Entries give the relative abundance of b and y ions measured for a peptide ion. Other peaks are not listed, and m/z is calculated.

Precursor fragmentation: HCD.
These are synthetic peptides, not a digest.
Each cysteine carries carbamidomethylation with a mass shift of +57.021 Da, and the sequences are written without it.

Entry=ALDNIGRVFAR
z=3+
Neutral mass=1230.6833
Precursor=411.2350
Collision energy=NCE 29
No.	mz	INTENSITY	Ion
1	524.288	100.0	y9++
2	466.775	36.0	y8++
3	580.830	21.0	y10++
4	175.119	9.0	y1
5	353.211	7.0	y6++
6	185.128	6.0	b2
7	409.753	5.0	y7++
8	492.293	3.0	y4
9	393.224	2.0	y3

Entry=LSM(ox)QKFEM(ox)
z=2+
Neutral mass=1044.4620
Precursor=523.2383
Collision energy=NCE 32
No.	mz	INTENSITY	Ion
1	166.053	100.0	y1
2	932.385	41.0	y7
3	698.318	37.0	y5
4	845.353	27.0	y6
5	570.259	26.0	y4
6	201.123	22.0	b2
7	466.696	22.0	y7++
8	423.180	16.0	y6++
9	295.096	10.0	y2
10	442.164	10.0	y3
11	880.423	8.0	b7
12	751.381	7.0	b6
13	476.217	4.0	b4
14	348.159	2.0	b3

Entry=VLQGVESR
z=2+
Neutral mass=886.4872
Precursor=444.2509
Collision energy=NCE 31
No.	mz	INTENSITY	Ion
1	675.342	100.0	y6
2	547.283	89.0	y5
3	262.151	33.0	y2
4	213.160	20.0	b2
5	391.194	17.0	y3
6	788.426	17.0	y7
7	490.262	8.0	y4
8	175.119	6.0	y1
9	338.175	3.0	y6++
10	341.218	3.0	b3
11	245.635	2.0	y4++
12	394.717	2.0	y7++
13	398.240	1.0	b4

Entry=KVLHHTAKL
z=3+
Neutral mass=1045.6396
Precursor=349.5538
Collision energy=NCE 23
No.	mz	INTENSITY	Ion
1	459.780	100.0	y8++
2	285.174	98.7	y5++
3	410.245	81.8	y7++
4	353.703	48.1	y6++
5	132.102	42.9	y1
6	569.341	41.6	y5
7	394.232	36.4	b7++
8	432.282	36.4	y4
9	478.314	35.1	b4
10	458.280	32.5	b8++
11	706.399	32.5	y6
12	260.197	26.0	y2
13	787.457	15.6	b7
14	308.190	13.0	b5++
15	331.234	11.7	y3

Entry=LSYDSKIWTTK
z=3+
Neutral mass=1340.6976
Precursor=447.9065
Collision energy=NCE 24
No.	mz	INTENSITY	Ion
1	614.814	100.0	y10++
2	571.298	54.0	y9++
3	432.253	16.0	y7++
4	201.123	11.0	b2
5	489.766	11.0	y8++
6	535.287	6.0	y4
7	648.372	6.0	y5
8	978.525	5.0	y8
9	863.499	4.0	y7
10	147.113	3.0	y1
11	349.208	3.0	y3
12	248.160	2.0	y2
13	479.214	2.0	b4
14	694.341	2.0	b6

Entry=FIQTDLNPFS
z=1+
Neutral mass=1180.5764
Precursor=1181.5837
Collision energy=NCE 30
No.	mz	INTENSITY	Ion
1	350.171	100.0	y3
2	389.218	91.0	b3
3	605.293	89.0	b5
4	261.160	41.0	b2
5	718.377	34.0	b6
6	464.214	25.0	y4
7	253.118	18.0	y2
8	832.420	15.0	b7

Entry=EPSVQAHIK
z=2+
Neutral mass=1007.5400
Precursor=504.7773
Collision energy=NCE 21
No.	mz	INTENSITY	Ion
1	596.352	100.0	y5
2	468.293	61.0	y4
3	391.730	54.0	y7++
4	782.452	38.0	y7
5	440.256	36.0	y8++
6	147.113	31.0	y1
7	260.197	26.0	y2
8	397.256	22.0	y3
9	695.420	10.0	y6
10	348.214	7.0	y6++
11	862.442	7.0	b8
12	227.103	6.0	b2
13	413.203	4.0	b4
14	298.679	2.0	y5++
15	541.262	2.0	b5
16	749.358	2.0	b7

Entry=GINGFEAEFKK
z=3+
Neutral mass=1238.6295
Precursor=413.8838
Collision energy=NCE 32
No.	mz	INTENSITY	Ion
1	751.398	100.0	y6
2	622.356	99.0	y5
3	422.276	47.0	y3
4	275.208	41.0	y2
5	171.113	38.0	b2
6	147.113	34.0	y1
7	551.319	28.0	y4
8	898.467	24.0	y7
9	955.488	23.0	y8
10	478.248	19.0	y8++
11	449.737	15.0	y7++
12	535.269	5.0	y9++
13	311.682	4.0	y5++
14	376.203	4.0	y6++
15	285.156	2.0	b3
16	211.642	1.0	y3++

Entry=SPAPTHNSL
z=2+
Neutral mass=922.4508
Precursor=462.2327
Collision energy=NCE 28
No.	mz	INTENSITY	Ion
1	668.336	100.0	y6
2	185.092	63.0	b2
3	739.373	62.0	y7
4	418.717	53.0	y8++
5	256.129	40.0	b3
6	334.672	15.0	y6++
7	353.169	15.0	b7++
8	470.236	14.0	y4
9	396.685	11.0	b8++
10	370.190	8.0	y7++
11	219.134	7.0	y2
12	571.283	7.0	y5
13	132.102	4.0	y1
14	454.230	4.0	b5
15	591.289	4.0	b6
16	836.426	4.0	y8
17	333.177	3.0	y3
18	705.331	3.0	b7
19	792.363	3.0	b8
20	110.071	2.0	immonium H
21	296.148	1.0	b6++

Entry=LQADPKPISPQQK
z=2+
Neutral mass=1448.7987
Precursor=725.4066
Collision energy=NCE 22
No.	mz	INTENSITY	Ion
1	428.214	100.0	b4
2	1022.599	100.0	y9
3	242.150	29.0	b2
4	511.803	29.0	y9++
5	604.835	16.0	y11++
6	500.283	13.0	y4
7	797.452	13.0	y7
8	950.531	8.0	b9
9	1208.663	8.0	y11
10	587.315	7.0	y5
11	652.354	7.0	b12++
12	653.362	7.0	b6
13	863.499	7.0	b8
14	275.171	5.0	y2
15	668.865	5.0	y12++
16	1175.642	5.0	b11
17	147.113	4.0	y1
18	313.187	3.0	b3
19	1137.626	3.0	y10

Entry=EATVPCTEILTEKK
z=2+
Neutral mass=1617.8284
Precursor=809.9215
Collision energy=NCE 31
No.	mz	INTENSITY	Ion
1	1218.640	100.0	y10
2	609.824	51.0	y10++
3	302.135	29.0	b3
4	201.087	8.0	b2
5	1121.587	7.0	y9
6	618.382	6.0	y5
7	961.556	6.0	y8
8	659.358	5.0	y11++
9	275.208	4.0	y2
10	505.298	4.0	y4
11	731.466	4.0	y6
12	860.509	4.0	y7
13	147.113	3.0	y1
14	1317.708	3.0	y11
15	401.203	2.0	b4
16	561.297	1.0	y9++